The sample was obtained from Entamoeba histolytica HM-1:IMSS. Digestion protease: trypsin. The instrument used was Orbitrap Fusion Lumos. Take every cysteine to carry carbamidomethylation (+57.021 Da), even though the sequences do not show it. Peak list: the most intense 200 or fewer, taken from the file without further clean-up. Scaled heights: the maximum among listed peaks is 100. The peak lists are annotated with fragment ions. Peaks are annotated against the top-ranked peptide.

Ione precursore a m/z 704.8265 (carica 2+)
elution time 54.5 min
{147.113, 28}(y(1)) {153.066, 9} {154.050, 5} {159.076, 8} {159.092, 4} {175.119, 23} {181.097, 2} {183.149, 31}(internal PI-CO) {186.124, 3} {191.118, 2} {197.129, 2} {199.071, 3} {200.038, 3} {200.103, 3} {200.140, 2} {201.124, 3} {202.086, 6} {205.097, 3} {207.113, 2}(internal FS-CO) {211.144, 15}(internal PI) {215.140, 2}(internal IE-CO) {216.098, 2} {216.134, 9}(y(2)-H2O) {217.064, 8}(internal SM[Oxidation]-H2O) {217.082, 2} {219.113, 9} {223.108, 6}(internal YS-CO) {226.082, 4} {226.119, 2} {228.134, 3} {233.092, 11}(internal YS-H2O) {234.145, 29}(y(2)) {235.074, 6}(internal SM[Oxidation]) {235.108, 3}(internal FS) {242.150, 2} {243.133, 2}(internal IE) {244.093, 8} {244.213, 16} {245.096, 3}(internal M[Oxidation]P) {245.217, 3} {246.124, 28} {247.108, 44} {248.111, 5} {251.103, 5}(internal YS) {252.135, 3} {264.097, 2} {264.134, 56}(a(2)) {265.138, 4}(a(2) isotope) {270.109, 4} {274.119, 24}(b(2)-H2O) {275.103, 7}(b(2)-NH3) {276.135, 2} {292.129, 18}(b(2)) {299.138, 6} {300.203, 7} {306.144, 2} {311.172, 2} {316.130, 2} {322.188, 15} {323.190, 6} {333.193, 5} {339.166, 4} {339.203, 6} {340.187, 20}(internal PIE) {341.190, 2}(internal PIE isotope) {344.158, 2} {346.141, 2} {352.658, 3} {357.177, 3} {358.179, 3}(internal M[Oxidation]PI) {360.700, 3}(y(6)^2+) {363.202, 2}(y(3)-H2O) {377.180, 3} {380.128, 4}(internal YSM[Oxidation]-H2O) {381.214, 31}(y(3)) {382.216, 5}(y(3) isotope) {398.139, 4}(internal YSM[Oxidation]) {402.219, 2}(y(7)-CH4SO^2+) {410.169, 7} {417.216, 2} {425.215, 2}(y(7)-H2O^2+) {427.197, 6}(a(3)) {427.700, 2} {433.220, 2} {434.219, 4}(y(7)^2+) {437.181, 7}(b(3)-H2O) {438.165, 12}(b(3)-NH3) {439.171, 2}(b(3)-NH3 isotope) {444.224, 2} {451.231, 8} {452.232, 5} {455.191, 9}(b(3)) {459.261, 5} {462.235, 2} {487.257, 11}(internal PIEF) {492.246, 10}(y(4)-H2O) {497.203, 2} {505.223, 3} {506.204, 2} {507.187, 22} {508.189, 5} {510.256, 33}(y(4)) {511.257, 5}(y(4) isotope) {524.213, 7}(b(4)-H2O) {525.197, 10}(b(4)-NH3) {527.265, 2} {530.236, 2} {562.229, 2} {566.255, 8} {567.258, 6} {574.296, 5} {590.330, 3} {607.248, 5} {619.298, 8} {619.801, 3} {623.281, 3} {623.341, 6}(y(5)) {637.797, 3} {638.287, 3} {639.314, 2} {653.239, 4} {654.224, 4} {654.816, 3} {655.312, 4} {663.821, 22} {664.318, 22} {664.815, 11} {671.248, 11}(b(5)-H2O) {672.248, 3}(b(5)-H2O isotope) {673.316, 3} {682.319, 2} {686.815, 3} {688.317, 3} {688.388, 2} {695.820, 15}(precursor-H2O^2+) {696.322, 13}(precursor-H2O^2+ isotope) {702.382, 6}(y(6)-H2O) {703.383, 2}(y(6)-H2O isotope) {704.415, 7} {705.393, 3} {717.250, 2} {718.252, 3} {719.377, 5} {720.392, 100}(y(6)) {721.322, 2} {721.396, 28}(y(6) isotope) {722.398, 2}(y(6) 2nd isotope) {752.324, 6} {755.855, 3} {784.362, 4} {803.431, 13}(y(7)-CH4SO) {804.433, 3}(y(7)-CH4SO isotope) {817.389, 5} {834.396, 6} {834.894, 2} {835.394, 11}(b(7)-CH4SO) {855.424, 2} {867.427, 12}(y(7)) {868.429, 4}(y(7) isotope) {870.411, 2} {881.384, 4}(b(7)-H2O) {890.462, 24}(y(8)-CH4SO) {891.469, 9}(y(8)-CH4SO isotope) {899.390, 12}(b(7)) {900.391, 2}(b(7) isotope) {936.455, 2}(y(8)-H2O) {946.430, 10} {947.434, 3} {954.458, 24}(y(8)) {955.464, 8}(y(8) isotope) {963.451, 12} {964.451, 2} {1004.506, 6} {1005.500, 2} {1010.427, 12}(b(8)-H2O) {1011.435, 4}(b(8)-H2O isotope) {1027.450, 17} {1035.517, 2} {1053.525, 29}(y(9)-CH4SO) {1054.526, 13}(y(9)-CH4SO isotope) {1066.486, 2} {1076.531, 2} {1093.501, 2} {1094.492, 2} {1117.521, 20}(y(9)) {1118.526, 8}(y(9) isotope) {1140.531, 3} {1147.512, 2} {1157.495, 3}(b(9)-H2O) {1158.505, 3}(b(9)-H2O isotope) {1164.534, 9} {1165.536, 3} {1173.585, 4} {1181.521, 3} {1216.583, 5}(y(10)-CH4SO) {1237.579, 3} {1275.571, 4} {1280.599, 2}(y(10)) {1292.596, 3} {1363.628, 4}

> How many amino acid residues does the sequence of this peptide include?
Peptide length = 11 residues.

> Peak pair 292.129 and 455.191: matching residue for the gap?
Between the peaks lies a gap of 163.062, matching tyrosine (Y), for which the residue mass is 163.063.

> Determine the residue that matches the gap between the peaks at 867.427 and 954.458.
For a gap of 87.031, the match is serine (S), with residue mass 87.032.

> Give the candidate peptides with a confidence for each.
QYYSM[Oxidation]PIEFSK (prob. 99%)

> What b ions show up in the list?
b2, b3 and b7.